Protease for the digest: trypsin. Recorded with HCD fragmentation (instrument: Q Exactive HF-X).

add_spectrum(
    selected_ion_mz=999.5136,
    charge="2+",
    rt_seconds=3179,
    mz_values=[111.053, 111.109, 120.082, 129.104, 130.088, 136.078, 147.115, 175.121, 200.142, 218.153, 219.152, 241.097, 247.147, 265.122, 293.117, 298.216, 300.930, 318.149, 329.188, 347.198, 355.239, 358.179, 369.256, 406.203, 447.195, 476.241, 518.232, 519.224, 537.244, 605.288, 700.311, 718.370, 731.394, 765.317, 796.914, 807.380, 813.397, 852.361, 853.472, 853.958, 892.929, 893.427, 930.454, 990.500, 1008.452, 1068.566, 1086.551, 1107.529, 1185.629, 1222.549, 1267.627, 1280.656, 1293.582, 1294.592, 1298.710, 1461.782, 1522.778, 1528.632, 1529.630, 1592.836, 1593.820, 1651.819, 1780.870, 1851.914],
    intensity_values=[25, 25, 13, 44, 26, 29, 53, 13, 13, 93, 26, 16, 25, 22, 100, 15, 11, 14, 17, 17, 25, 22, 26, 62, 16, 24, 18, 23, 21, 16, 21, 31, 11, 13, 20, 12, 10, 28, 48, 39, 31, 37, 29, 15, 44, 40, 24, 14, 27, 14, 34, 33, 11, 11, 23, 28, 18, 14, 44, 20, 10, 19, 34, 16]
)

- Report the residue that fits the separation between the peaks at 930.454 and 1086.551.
  The step is 156.097; arginine (R) has residue mass 156.101 and matches it.

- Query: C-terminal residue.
  K, lysine.

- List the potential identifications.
  YEIMYIVRPDIEEEAK
ID confidence: near certain
Next best: none found

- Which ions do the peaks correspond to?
  293.117: b2+, 218.153: y2+, 406.203: b3+, 147.115: y1+, 129.104: y1-H2O+, 1068.566: b8+, 1780.870: b14+, 1280.656: b10+, 718.370: y6+, 136.078: immonium Y, 930.454: y8+, 1461.782: y12+, 1185.629: y10+, 130.088: y1-NH3+, 1086.551: y9+, 476.241: y4+, 1298.710: y11+, 265.122: a2+, 537.244: b4+, 700.311: b5+, 1592.836: y13+, 796.914: y13++, 1651.819: b13+, 1522.778: b12+, 347.198: y3+, 329.188: y3-H2O+, 605.288: y5+, 1851.914: b15+, 990.500: parent-H2O++, 200.142: y2-H2O+, 731.394: y12++, 813.397: b6+
Probably co-isolated: FVVDNEADVGVAFDGDGDR/2 at m/z 998.97, with 175.121: y1+, 247.147: b2+, 519.224: y5+, 852.361: y8+, 1008.452: y10+, 1107.529: y11+, 1222.549: y12+, 1293.582: y13+